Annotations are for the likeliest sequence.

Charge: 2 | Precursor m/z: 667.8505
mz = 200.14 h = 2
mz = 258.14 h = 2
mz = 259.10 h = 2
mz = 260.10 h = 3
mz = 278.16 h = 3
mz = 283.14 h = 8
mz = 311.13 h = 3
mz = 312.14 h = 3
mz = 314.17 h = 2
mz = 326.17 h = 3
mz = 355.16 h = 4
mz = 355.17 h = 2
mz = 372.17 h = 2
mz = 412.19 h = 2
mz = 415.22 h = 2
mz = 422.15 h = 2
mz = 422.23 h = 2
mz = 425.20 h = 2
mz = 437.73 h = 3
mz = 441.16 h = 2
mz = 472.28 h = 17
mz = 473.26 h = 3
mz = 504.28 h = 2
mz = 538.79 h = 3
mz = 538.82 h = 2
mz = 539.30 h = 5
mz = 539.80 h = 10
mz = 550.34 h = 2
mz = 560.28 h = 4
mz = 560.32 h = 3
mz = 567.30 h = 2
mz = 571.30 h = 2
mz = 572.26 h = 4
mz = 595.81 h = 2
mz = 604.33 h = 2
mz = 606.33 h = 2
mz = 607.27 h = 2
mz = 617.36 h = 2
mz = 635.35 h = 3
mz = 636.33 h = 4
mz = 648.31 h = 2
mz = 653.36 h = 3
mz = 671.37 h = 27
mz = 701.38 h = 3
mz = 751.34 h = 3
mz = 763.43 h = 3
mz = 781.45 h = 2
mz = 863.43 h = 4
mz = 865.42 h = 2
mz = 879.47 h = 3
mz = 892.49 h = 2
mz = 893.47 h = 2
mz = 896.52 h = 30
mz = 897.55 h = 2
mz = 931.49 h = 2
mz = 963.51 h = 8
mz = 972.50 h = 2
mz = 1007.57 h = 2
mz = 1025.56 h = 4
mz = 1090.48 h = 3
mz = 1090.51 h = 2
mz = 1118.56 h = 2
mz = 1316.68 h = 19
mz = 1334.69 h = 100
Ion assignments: 472.28 y4+ | 635.35 y5+ +Y | 763.43 y6+ +K | 892.49 y7+ +E | 963.51 y8+ +A | 538.79 y9++ +L | 259.10 b2+ +EE | 372.17 b3+ +L | 572.26 b5+ +AE | 437.73 y7-H2O++ | 473.26 y8-H2O++ | 425.20 b4-H2O+ | 1334.69 p+
First choice: EELAEKYPEVK
Probability: 90%
Mass error: +7.4 ppm | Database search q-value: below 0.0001 | Species: Caulobacter vibrioides | Residues the ladder does not order: P8-K11
Likely co-fragmented peptide: FYEPKPVGAEAK (2+), giving 671.37 y7+ | 896.52 y9+ | 1025.56 y10+ | 1118.56 b10+

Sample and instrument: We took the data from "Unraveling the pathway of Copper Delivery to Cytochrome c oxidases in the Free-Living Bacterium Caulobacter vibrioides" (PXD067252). Sampled organism(s): Caulobacter vibrioides NA1000. Conditions of this sample: strain: NA1000; material: whole cells. Peptides were produced with trypsin as the protease. Instrument = timsTOF Pro.